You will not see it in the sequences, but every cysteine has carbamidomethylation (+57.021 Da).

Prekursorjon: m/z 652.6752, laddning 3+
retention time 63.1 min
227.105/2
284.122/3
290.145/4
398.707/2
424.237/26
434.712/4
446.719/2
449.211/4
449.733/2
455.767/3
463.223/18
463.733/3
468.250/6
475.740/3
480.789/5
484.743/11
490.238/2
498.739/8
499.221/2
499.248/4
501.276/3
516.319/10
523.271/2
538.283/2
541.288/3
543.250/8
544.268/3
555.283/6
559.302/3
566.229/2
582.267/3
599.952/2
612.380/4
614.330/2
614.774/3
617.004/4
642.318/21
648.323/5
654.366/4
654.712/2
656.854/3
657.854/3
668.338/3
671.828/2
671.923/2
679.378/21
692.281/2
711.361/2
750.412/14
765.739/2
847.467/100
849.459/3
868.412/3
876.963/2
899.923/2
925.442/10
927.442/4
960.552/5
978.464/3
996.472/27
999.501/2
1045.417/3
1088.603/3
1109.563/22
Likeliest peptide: QREEVPEGALPAYLLDR
Match confidence: 99%
Modifications: none | Elemental formula: C86H138N24O28 | Calculated monoisotopic mass: 1955.0112 Da | Precursor error: -3.8 ppm | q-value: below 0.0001 | Neutral mass: 1955.004 Da | Residues whose order the peaks leave open: Q1-E4, P6-E7, D16-R17
What each peak is:
| m/z | ion |
|---|---|
| 847.467 | y7 |
| 996.472 | b9 |
| 424.237 | y7++ |
| 1109.563 | b10 |
| 679.378 | y5 |
| 642.318 | b5 |
| 463.223 | b8++ |
| 750.412 | y6 |
| 925.442 | b8 |
| 516.319 | y4 |
| 543.250 | b4 |
| 498.739 | b9++ |
| 555.283 | b10++ |
| 960.552 | y8 |
| 290.145 | y2 |
| 434.712 | b7++ |
| 657.854 | y12++ |
| 978.464 | b9-H2O |
| 284.122 | internal PEG |
| 868.412 | b7 |
| 1088.603 | y10 |

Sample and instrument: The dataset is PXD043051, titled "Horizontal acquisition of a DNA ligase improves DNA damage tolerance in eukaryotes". Sample from Adineta vaga. Sample conditions: material: whole animal soluble protein extract. Peptides were produced with trypsin as the protease. Mass spectrometer: timsTOF Pro.